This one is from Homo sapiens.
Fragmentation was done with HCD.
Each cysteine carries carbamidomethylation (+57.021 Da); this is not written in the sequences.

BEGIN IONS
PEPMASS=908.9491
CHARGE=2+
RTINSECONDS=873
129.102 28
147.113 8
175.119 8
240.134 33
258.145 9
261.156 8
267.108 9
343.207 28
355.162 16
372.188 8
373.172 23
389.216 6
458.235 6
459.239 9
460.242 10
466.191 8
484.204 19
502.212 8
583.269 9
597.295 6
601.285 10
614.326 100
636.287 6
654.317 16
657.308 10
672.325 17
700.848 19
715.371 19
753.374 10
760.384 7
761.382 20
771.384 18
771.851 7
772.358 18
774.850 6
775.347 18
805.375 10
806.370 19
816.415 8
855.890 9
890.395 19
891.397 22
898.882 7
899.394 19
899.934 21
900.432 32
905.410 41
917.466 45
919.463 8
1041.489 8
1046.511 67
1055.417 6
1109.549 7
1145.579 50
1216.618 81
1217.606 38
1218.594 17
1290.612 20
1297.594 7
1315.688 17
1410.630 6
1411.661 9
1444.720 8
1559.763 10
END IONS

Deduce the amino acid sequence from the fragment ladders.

The 2+ precursor ion, m/z 908.9491, has neutral mass 1815.884 Da.

y series read C-terminus first; origin at water plus a proton (19.018):
y1 147.113: +128.095 = K
y2 261.156: +114.043 = N
y3 389.216: +128.060 = Q
y5 614.326: +225.110 = a gap that may be P + Q (this step gives no order)
y6 715.371: +101.045 = T
y7 816.415: +101.044 = T
y8 917.466: +101.051 = T
y9 1046.511: +129.045 = E
y10 1145.579: +99.068 = V
y11 1216.618: +71.039 = A
y12 1315.688: +99.070 = V
y13 1444.720: +129.032 = E
y14 1559.763: +115.043 = D
From the final y ion to the full peptide (MH+): 257.13 = a gap that may be A + W, or E + K (this step gives no order)

Take a proton (1.007) as the start and read the b series from the N-terminus:
b2 258.145: +257.138 = a gap that may be E + K, or R + T (this step gives no order)
b3 373.172: +115.027 = D
b4 502.212: +129.040 = E
b5 601.285: +99.073 = V
b6 672.325: +71.040 = A
b7 771.384: +99.059 = V
b8 900.432: +129.048 = E

What the steps support is [257.138 Da]DEVAVETTT[225.110 Da]QNK; they leave the rest open.

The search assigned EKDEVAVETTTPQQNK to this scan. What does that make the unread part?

- EK: calculated 257.138, observed 257.138
- PQ: calculated 225.111, observed 225.110
The peptide's calculated mass is 1815.885 Da.

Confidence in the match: 99%
Fragment matches:
ion	m/z
y1-H2O	129.102
y1	147.113
b2-H2O	240.134
b2	258.145
y2	261.156
b3-H2O	355.162
y3-NH3	372.188
b3	373.172
y3	389.216
y8^2+	459.239
b4-H2O	484.204
b4	502.212
b5-H2O	583.269
y5-NH3	597.295
b5	601.285
y5	614.326
b6-H2O	654.317
b6	672.325
y6	715.371
b7-H2O	753.374
b7	771.384
y7	816.415
precursor-H2O^2+	899.934
b8	900.432
y8	917.466
y9	1046.511
y10	1145.579
y11	1216.618
y12	1315.688
b13-NH3	1411.661
y13	1444.720
y14	1559.763